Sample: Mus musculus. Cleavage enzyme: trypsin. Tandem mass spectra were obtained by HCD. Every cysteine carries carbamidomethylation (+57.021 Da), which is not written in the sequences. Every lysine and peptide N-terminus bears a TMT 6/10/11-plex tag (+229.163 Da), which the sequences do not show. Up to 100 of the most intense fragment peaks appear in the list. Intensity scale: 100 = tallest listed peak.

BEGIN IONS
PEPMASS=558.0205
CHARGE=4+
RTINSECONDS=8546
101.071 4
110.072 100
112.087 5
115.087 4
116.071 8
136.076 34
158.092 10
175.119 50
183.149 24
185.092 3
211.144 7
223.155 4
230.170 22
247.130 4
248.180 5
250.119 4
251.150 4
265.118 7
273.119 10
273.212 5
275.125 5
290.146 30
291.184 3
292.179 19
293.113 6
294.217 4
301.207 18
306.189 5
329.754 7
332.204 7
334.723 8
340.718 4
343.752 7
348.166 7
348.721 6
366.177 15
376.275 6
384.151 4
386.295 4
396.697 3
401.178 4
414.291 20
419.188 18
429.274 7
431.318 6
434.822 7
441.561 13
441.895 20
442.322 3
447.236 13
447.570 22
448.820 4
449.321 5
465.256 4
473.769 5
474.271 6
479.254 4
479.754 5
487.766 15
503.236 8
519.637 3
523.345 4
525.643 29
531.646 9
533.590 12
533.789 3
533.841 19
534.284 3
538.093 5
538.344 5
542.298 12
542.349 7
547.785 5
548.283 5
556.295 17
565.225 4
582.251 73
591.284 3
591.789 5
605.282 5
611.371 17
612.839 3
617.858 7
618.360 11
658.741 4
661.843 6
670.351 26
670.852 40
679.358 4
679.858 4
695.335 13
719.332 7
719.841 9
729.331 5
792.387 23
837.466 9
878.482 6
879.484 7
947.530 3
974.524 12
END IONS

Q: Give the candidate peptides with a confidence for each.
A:
1. ALQS[+79.9663]PEHHIDPIYEDR 0.99

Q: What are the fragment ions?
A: 101.071 Q immonium, 110.072 H immonium, 112.087 R-NH3 immonium, 136.076 Y immonium, 158.092 y1-NH3, 175.119 y1, 183.149 int PI-CO, 211.144 int PI, 223.155 int HI-CO, 230.170 cleaved tag, 247.130 int HH-CO, 251.150 int HI, 265.118 int YE-CO, 273.119 y2-NH3, 273.212 a1, 275.125 int HH, 290.146 y2, 293.113 int YE, 301.207 b1, 366.177 int HID, 386.295 a2, 396.697 y6^2, 401.178 y3-H2O, 414.291 b2, 419.188 y3, 487.766 b7-H3PO4^2, 503.236 int HHID, 542.349 b3, 556.295 b8-H3PO4^2, 565.225 y4-NH3, 582.251 y4, 605.282 b8^2, 611.371 b4-H3PO4, 612.839 b9-H3PO4^2, 670.351 b10-H3PO4^2, 670.852 b10-H3PO4^2+i, 695.335 y5, 719.332 b10^2, 719.841 b10^2+i, 729.331 int PEHHID, 792.387 y6, 837.466 b6-H3PO4, 974.524 b7-H3PO4

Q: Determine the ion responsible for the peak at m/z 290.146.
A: m/z 290.146 represents y2, namely the last 2 residues (DR), charge 1+.

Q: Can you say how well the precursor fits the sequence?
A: Theoretical m/z 558.0189; mass error +2.8 ppm.

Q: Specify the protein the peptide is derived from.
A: Catenin delta-2 (Ctnnd2, O35927), residues 409 to 424.